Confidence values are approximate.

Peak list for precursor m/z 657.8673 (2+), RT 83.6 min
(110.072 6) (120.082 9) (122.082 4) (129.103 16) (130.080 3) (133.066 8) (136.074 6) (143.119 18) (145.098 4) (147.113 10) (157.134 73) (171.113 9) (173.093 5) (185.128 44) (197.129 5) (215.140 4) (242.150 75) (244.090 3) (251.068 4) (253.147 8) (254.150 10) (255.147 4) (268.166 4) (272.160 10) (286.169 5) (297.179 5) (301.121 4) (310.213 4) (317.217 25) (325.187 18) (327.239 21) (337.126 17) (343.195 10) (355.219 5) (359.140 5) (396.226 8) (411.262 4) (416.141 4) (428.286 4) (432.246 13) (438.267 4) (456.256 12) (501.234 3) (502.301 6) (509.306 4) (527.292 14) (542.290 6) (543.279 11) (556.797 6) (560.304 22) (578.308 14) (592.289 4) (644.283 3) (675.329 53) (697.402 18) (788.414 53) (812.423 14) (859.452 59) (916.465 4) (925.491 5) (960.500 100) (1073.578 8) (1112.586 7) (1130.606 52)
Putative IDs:
- ALGLTAIDQDGLK (prob. 99%)
Chemical formula: C57H99N15O20
Calculated monoisotopic mass: 1313.7191 Da
Precursor error: +0.7 ppm
Matched intensity: 74%
Backbone bonds with an ion: 10 of 12
Observed mass: 1313.720 Da
Residues whose order the peaks leave open: A1-L2, G11-L12
Peak labels: 129.103: y1-H2O | 143.119: internal LG-CO | 145.098: internal TA-CO | 147.113: y1 | 157.134: a2 | 171.113: internal LG | 173.093: internal TA | 185.128: b2 | 197.129: internal LT-H2O | 215.140: internal LT | 242.150: b3 | 254.150: internal GLT-H2O | 272.160: internal GLT | 317.217: y3 | 343.195: internal GLTA | 416.141: internal DQDG | 432.246: y4 | 438.267: b5-H2O | 509.306: b6-H2O | 542.290: y5-H2O | 543.279: y5-NH3 | 556.797: y11-H2O++ | 560.304: y5 | 675.329: y6 | 788.414: y7 | 859.452: y8 | 960.500: y9 | 1073.578: y10 | 1112.586: y11-H2O | 1130.606: y11
Probably co-isolated: DCHKLGQFNLDGIAPSPR/3 at m/z 656.66, with 456.256: y4 | 527.292: y5 | 697.402: y7 | 812.423: y8

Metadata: Sample source (organism): Paramecium tetraurelia. Recorded for this sample: material: whole-cell extract; time: beginning of sexual cycle (meiosis); medium: WGP medium, then starved; extract: anti-FLAG immunoprecipitate. Digestion: trypsin. Instrument: Q Exactive.